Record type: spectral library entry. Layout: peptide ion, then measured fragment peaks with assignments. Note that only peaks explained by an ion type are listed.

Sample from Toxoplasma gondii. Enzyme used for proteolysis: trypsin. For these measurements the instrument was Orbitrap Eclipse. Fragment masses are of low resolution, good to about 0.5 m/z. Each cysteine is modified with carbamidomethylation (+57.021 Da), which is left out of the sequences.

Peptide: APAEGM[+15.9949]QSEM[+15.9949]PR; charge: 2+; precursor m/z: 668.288
- 141.09(36.85) <a2>
- 169.09(50.03) <b2>
- 222.19(5.01) <b3-H2O>
- 240.13(20.33) <b3>
- 255.17(3.76) <y2-NH3>
- 272.13(16.71) <y2>
- 341.24(8.52) <a4>
- 369.18(20.79) <b4>
- 370.19(4.10) <b4 isotope>
- 419.25(7.83) <y3>
- 426.30(3.36) <b5>
- 484.39(5.25) <y8^2+>
- 545.19(3.65) <a6>
- 548.43(10.39) <y4>
- 549.31(4.10) <y4 isotope>
- 573.25(4.44) <b6>
- 584.45(8.41) <y10^2+>
- 624.03(17.44) <y11-H2O^2+>
- 633.01(100.00) <y11^2+>
- 635.38(20.44) <y5>
- 659.53(21.14) <prec-H2O^2+>
- 701.37(3.61) <b7>
- 746.35(4.10) <y6-NH3>
- 763.39(16.60) <y6>
- 764.40(7.64) <y6 isotope>
- 910.47(6.56) <y7>
- 911.61(3.53) <y7 isotope>
- 967.53(31.85) <y8>
- 968.53(19.36) <y8 isotope>
- 1096.53(17.39) <y9>
- 1097.50(9.92) <y9 isotope>
- 1167.60(20.37) <y10>
- 1168.59(10.50) <y10 isotope>
Chance of being right: 99%

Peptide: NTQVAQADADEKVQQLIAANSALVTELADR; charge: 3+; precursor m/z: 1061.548
- 175.17(29.15) <y1>
- 326.17(22.63) <b3-H2O>
- 344.15(49.22) <b3>
- 443.33(52.29) <b4>
- 444.35(14.21) <b4 isotope>
- 514.31(15.61) <b5>
- 603.36(15.22) <y5>
- 630.39(24.91) <y12^2+>
- 704.49(44.51) <y6>
- 803.45(37.18) <y7>
- 870.60(17.96) <b16^2+>
- 906.91(13.61) <y17^2+>
- 916.64(31.57) <y8>
- 917.60(18.29) <y8 isotope>
- 987.54(28.49) <y9>
- 988.68(14.22) <y9 isotope>
- 1074.69(37.99) <y10>
- 1075.77(18.46) <y10 isotope>
- 1188.76(54.83) <y11>
- 1189.75(38.92) <y11 isotope>
- 1236.00(17.02) <y23^2+>
- 1242.75(13.04) <y12-NH3>
- 1259.73(58.89) <y12>
- 1260.77(40.06) <y12 isotope>
- 1313.82(14.73) <y13-NH3>
- 1330.86(100.00) <y13>
- 1331.85(56.93) <y13 isotope>
- 1443.91(32.28) <y14>
- 1444.82(20.12) <y14 isotope>
Chance of being right: 99%

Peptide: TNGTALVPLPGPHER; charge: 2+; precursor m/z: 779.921
- 175.19(4.32) <y1>
- 427.34(8.01) <b5-H2O>
- 540.35(5.97) <b6-H2O>
- 541.27(8.31) <b6-NH3>
- 542.36(3.10) <b6-NH3 isotope>
- 558.38(5.12) <b6>
- 595.39(3.72) <y5>
- 629.45(3.40) <a7>
- 639.40(4.36) <b7-H2O>
- 640.43(5.41) <b7-NH3>
- 657.45(3.66) <b7>
- 692.41(21.11) <y6>
- 693.38(6.80) <y6 isotope>
- 771.73(9.50) <prec-NH3^2+>
- 805.42(5.02) <y7>
- 885.51(4.23) <y8-NH3>
- 902.56(100.00) <y8>
- 903.60(69.38) <y8 isotope>
- 1001.66(18.96) <y9>
- 1002.64(14.06) <y9 isotope>
- 1114.77(9.10) <y10>
- 1115.74(6.99) <y10 isotope>
- 1185.81(6.16) <y11>
- 1186.83(5.22) <y11 isotope>
Chance of being right: 99%

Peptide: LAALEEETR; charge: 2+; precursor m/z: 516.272
- 157.19(70.83) <a2 or y1-H2O>
- 175.14(34.24) <y1>
- 185.14(76.65) <b2>
- 256.21(41.48) <b3>
- 258.13(36.72) <y2-H2O>
- 276.22(16.43) <y2>
- 341.31(16.07) <a4>
- 388.32(8.25) <y3-NH3>
- 534.35(34.78) <y4>
- 535.26(5.61) <y4 isotope>
- 645.32(11.56) <y5-H2O>
- 663.32(64.07) <y5>
- 664.34(22.96) <y5 isotope>
- 776.47(56.31) <y6>
- 777.47(16.34) <y6 isotope>
- 847.48(100.00) <y7>
- 848.48(40.84) <y7 isotope>
- 918.55(33.58) <y8>
- 919.53(19.07) <y8 isotope>
Chance of being right: 99%

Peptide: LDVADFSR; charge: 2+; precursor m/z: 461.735
- 120.11(75.71) <Imm-F>
- 175.09(37.20) <y1>
- 201.11(49.40) <a2>
- 211.16(14.54) <b2-H2O>
- 229.08(53.83) <b2>
- 245.16(16.16) <y2-NH3>
- 300.21(11.57) <a3>
- 328.18(12.00) <b3>
- 381.27(15.36) <b4-H2O>
- 409.29(46.77) <y3>
- 410.30(13.96) <y3 isotope>
- 524.30(41.69) <y4>
- 525.38(16.93) <y4 isotope>
- 578.36(14.11) <y5-NH3>
- 595.38(100.00) <y5>
- 596.44(23.55) <y5 isotope>
- 677.45(11.58) <y6-NH3>
- 694.46(86.77) <y6>
- 695.38(30.83) <y6 isotope>
- 809.50(65.90) <y7>
- 810.46(22.76) <y7 isotope>
Chance of being right: 99%

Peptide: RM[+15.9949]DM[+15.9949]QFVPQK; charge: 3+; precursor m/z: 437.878
- 120.07(57.57) <Imm-F>
- 129.10(27.69) <y1-H2O or a1>
- 147.05(16.93) <y1>
- 258.19(37.18) <y2-NH3>
- 283.67(32.64) <b4^2+>
- 355.20(26.93) <y3-NH3>
- 372.28(100.00) <y3>
- 373.23(21.85) <y3 isotope>
- 419.21(39.72) <b3>
- 421.15(9.33) <b6^2+>
- 471.34(20.58) <y4>
- 519.34(26.61) <b8^2+>
- 566.28(19.08) <b4>
- 618.43(58.11) <y5>
- 694.34(26.15) <b5>
- 695.30(13.40) <b5 isotope>
- 841.44(9.89) <b6>
Chance of being right: 99%